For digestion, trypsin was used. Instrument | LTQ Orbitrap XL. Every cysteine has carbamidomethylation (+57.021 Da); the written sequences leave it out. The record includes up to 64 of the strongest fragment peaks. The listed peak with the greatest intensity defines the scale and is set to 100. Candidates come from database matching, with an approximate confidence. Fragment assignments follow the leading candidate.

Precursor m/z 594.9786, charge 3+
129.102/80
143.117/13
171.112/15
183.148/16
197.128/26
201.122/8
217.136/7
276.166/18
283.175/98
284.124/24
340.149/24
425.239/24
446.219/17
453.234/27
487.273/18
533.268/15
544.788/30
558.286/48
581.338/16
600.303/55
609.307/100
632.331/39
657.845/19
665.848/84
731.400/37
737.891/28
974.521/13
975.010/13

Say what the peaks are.
y11++ 609.307
y12++ 665.848
y11-H2O++ 600.303
y5 632.331
y6 731.400
y10++ 544.788
b4 453.234
a2 197.128
a4 425.239
b3 340.149
y2 276.166
y9++ 487.273
y4 533.268

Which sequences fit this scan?
(pyro)-QIDLIEDGGKVVQETR (near certain, 99%)

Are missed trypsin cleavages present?
The peptide has 1, after K10.